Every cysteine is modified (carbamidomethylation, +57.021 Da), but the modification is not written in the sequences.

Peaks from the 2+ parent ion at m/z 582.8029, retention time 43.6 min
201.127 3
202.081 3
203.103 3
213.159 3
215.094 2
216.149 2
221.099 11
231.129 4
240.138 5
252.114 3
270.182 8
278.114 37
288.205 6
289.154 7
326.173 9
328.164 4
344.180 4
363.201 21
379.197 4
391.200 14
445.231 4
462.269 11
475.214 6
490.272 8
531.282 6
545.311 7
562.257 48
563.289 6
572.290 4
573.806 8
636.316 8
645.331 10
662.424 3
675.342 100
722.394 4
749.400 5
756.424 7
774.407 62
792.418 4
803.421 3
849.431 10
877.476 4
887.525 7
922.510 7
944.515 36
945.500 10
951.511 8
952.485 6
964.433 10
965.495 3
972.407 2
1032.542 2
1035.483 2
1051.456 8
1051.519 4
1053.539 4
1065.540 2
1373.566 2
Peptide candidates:
- GYGLVISNGER - high
PTMs: none; Formula: C50H81N15O17; Precursor error: -1.9 ppm; Intensity explained: 61%; Cleavages seen: 5 of 10; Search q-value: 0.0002; Neutral mass: 1163.591 Da
Fragment ions:
201.127 3 ?
202.081 3 int. SN
203.103 3 ?
213.159 3 int. LV
215.094 2 ?
216.149 2 ?
221.099 11 ?
231.129 4 ?
240.138 5 ?
252.114 3 ?
270.182 8 int. GLV
278.114 37 b3
288.205 6 ?
289.154 7 ?
326.173 9 ?
328.164 4 ?
344.180 4 ?
363.201 21 a4
379.197 4 y7-17(2+)
391.200 14 b4
445.231 4 ?
462.269 11 a5
475.214 6 ?
490.272 8 b5
531.282 6 ?
545.311 7 ?
562.257 48 y5
563.289 6 ?
572.290 4 ?
573.806 8 p-18(2+)
636.316 8 ?
645.331 10 ?
662.424 3 ?
675.342 100 y6
722.394 4 ?
749.400 5 ?
756.424 7 ?
774.407 62 y7
792.418 4 ?
803.421 3 ?
849.431 10 ?
877.476 4 ?
887.525 7 ?
922.510 7 ?
944.515 36 y9
945.500 10 ?
951.511 8 ?
952.485 6 ?
964.433 10 ?
965.495 3 ?
972.407 2 ?
1032.542 2 ?
1035.483 2 ?
1051.456 8 ?
1051.519 4 ?
1053.539 4 ?
1065.540 2 ?
1373.566 2 ?

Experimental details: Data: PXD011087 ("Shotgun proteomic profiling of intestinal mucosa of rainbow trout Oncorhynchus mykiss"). Sample origin: Oncorhynchus mykiss. The sample: material: posterior intestinal mucosa; treatment: Yersinia ruckeri biotype 2 (A7959-11) bath exposure; time: 3 days post exposure; extract: FASP tryptic digest. Protease for the digest: trypsin. Data were collected on TripleTOF 5600.